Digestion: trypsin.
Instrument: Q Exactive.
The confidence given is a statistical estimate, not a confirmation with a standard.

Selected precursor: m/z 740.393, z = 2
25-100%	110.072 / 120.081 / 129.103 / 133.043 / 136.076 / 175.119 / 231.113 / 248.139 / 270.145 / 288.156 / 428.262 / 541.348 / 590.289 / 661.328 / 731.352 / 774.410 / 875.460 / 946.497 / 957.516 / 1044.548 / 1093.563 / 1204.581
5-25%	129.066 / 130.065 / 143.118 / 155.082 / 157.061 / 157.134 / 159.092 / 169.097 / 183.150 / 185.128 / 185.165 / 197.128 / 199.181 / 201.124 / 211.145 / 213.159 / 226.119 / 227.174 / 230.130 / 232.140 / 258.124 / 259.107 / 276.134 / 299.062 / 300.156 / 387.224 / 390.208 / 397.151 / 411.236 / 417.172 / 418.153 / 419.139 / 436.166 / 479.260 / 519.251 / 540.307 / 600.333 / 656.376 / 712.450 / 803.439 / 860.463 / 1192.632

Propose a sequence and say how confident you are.
SSLVFATIAAESQR
Certainty: 99%

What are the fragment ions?
- imm F, 120.081
- b2-H2O, 157.061
- y1, 175.119
- b3-H2O, 270.145
- b3, 288.156
- b4, 387.224
- y3, 390.208
- y4, 519.251
- y5, 590.289
- y6, 661.328
- y7, 774.410
- y8, 875.460
- y9, 946.497
- y10, 1093.563
- y11, 1192.632
Probable co-eluting peptide: QFC[Carbamidomethyl]SPGFDLPVGR/2 at m/z 740.36, with y2 232.140, b2 276.134, y4 428.262, b3 436.166, y5 541.348, y6 656.376, y7 803.439, y8 860.463, y9 957.516, y10 1044.548, y11 1204.581